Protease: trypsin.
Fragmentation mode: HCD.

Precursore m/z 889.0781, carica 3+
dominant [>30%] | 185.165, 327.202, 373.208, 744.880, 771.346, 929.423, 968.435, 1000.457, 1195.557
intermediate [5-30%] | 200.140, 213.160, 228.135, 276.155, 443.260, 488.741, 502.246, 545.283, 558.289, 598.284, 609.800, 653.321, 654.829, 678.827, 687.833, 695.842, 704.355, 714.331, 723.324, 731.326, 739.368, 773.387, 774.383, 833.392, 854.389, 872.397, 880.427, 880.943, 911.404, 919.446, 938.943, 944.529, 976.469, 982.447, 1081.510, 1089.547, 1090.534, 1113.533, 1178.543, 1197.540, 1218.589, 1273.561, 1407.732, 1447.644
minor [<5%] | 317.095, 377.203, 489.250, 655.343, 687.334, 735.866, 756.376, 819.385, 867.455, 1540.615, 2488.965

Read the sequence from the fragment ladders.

A neutral mass of 2664.212 Da follows from the precursor at m/z 889.0781 with charge 3+.

y-ion series, C-terminus onward, starting at 19.018 (water plus a proton):
y2 276.155: +257.137 = possibly E + K, or R + T
y3 373.208: +97.053 = P
y4 502.246: +129.038 = E
y6 714.331: +212.085 = possibly D + P
y7 771.346: +57.015 = G
y8 872.397: +101.051 = T
y9 929.423: +57.026 = G
y10 1000.457: +71.034 = A
y11 1113.533: +113.076 = L/I
y12 1273.561: +160.028 = C(+57.02)
y14 1447.644: +174.083 = tentatively S + S
The whole peptide (MH+) lies 1217.58 above the last y ion, matching an unread stretch

Start at 1.007 (a proton) and follow the b series from the N-terminus:
b? 443.260: +442.253 = an unread stretch
b? 558.289: +115.029 = D
b? 655.343: +97.054 = P
b? 756.376: +101.033 = T
b? 919.446: +163.070 = Y
b? 976.469: +57.023 = G
b? 1089.547: +113.078 = L/I
b? 1218.589: +129.042 = E

Together the steps give [442.253]DPTYGLE[174.083]C[Carbamidomethyl]LAGTG[212.085]EP[257.137], with each open stretch written as its mass. Each L may be isoleucine.

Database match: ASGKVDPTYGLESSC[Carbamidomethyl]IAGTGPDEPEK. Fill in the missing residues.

442.253 = ASGKV (calculated 442.254)
174.083 = SS (calculated 174.064)
212.085 = PD (calculated 212.080)
257.137 = EK (calculated 257.138)
Peptide mass: 2664.222 Da (calculated).

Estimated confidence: 99%
Ion assignments:
y2: 276.155
y3: 373.208
b5: 443.260
b10²⁺: 488.741
y4: 502.246
b11²⁺: 545.283
b6: 558.289
b12²⁺: 609.800
b13²⁺: 653.321
b7: 655.343
b14-H2O²⁺: 687.833
y6: 714.331
b8-NH3: 739.368
b8: 756.376
y7: 771.346
b16²⁺: 833.392
y8-H2O: 854.389
y8: 872.397
y9-H2O: 911.404
b9: 919.446
y9: 929.423
b19-H2O²⁺: 938.943
b10: 976.469
y10-H2O: 982.447
y10: 1000.457
b11: 1089.547
y11: 1113.533
b24²⁺: 1195.557
b12: 1218.589
y12: 1273.561
y14: 1447.644